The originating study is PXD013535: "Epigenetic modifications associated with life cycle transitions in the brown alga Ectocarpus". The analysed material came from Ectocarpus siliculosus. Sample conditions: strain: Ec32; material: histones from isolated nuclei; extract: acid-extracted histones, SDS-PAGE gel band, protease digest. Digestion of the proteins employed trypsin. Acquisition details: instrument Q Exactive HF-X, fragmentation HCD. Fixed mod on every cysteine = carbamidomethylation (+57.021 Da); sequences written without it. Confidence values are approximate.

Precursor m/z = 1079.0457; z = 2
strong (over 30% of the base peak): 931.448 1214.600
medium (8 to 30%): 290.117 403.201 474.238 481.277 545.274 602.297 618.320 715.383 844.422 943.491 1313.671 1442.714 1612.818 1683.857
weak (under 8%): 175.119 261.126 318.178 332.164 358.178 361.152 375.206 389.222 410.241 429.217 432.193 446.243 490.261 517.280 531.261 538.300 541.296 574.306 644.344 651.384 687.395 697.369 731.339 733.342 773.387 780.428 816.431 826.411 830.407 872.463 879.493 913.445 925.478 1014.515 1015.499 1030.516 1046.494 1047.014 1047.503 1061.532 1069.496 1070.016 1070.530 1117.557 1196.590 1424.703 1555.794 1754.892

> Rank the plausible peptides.
AAM(+15.99)LAAGLEVPSVPTDGATAGGGK (prob. 99%)

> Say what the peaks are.
int. M(+15.99)L (261.126) | b_3 (290.117) | y_4 (318.178) | int. AM(+15.99)L (332.164) | a_4 (375.206) | b_4 (403.201) | b_5-CH4SO (410.241) | a_5 (446.243) | b_5 (474.238) | b_6-CH4SO (481.277) | y_6 (490.261) | a_6 (517.280) | b_7-CH4SO (538.300) | b_6 (545.274) | b_7 (602.297) | y_8 (618.320) | b_8-CH4SO (651.384) | b_8-H2O (697.369) | b_8 (715.383) | y_9 (733.342) | b_9-CH4SO (780.428) | a_9 (816.431) | b_9-H2O (826.411) | b_9 (844.422) | b_10-CH4SO (879.493) | y_11-H2O (913.445) | b_10-H2O (925.478) | y_11 (931.448) | b_10 (943.491) | y_12 (1030.516) | p-NH3++ (1070.530) | y_13 (1117.557) | y_14-H2O (1196.590) | y_14 (1214.600) | y_15 (1313.671) | y_16-H2O (1424.703) | y_16 (1442.714) | y_17 (1555.794) | y_18 (1612.818) | y_19 (1683.857) | y_20 (1754.892)

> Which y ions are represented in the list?
y4, y6, y8, y9, y11, y12, y13, y14, y15, y16, y17, y18, y19 and y20.

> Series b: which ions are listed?
b3, b4, b5, b6, b7, b8, b9 and b10.